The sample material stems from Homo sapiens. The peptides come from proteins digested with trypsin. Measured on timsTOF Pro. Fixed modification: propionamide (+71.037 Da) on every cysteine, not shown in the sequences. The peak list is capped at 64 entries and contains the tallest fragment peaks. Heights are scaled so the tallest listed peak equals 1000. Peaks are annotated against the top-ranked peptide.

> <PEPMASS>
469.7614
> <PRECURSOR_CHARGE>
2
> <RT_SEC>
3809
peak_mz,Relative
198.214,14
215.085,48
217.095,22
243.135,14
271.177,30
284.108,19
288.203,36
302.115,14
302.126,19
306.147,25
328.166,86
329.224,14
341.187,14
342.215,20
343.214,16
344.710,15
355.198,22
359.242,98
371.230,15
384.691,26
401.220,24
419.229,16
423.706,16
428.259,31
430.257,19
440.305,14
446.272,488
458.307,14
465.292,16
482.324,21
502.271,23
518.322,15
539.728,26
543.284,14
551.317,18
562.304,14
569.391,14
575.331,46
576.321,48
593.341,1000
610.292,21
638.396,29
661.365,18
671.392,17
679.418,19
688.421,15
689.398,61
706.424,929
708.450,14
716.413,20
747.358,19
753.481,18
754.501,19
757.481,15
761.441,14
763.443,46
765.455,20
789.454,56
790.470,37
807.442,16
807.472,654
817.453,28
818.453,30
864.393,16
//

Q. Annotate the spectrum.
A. 215.085 is b2-H2O, 271.177 is y2-NH3, 288.203 is y2, 306.147 is internal FSA, 328.166 is b3-H2O, 342.215 is y3-NH3, 344.710 is y6-H2O^2, 359.242 is y3, 419.229 is internal LFSA, 428.259 is y4-H2O, 446.272 is y4, 575.331 is y5-H2O, 593.341 is y5, 688.421 is y6-H2O, 689.398 is y6-NH3, 706.424 is y6, 789.454 is y7-H2O, 807.472 is y7

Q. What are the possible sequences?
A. MTLFSALR
Confidence: 99%
Lower-ranked matches: none

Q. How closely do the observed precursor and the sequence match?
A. The m/z should be 469.7600 in theory, so the error is +2.9 ppm.

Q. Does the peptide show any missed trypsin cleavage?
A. The peptide contains none.

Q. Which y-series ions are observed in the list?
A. y2, y3, y4, y5, y6 and y7.